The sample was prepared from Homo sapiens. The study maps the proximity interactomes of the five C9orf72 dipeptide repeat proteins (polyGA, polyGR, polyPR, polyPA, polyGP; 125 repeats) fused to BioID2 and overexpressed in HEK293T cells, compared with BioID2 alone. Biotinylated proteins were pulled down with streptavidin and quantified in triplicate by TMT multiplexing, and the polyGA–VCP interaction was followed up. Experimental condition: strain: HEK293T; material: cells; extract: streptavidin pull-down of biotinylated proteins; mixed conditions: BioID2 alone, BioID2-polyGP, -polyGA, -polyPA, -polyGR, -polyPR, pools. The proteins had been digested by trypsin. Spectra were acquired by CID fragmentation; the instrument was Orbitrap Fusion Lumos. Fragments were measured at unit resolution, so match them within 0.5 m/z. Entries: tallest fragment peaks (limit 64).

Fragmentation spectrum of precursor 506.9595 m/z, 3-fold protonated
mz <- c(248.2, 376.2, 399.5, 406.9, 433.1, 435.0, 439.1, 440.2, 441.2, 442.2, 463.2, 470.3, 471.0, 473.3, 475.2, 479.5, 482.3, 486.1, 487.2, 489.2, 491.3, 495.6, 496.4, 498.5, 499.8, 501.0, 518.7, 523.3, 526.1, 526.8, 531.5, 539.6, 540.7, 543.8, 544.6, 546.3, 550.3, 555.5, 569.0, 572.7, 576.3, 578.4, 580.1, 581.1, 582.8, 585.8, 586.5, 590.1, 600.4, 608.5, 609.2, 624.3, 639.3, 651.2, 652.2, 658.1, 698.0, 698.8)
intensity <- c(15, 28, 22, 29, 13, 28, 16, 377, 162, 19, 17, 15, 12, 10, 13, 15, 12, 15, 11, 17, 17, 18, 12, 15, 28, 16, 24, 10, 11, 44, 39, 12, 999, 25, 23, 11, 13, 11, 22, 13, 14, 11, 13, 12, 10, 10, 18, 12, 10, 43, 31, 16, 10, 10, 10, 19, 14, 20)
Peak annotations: b8²⁺ (540.7) | y4 (440.2) | y9²⁺ (608.5) | b8-H2O²⁺ (531.5) | y6²⁺ (435.0) | y8²⁺ (543.8) | y5²⁺ (399.5)
Best hit: GFVEFAAK[TMT6plex]PPAR
Posterior probability: 0.99
Also possible: none
Theoretical neutral mass: 1517.8557 Da | Precursor error: +0.6 ppm | Bond coverage: 5 of 11 | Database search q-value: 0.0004 | Protein match: Paraspeckle component 1 (PSPC1, Q8WXF1) | Residues: 199-210 | Protein's organism: Homo sapiens | Residues whose order the peaks leave open: G1-V3, F5-A6, P9-R12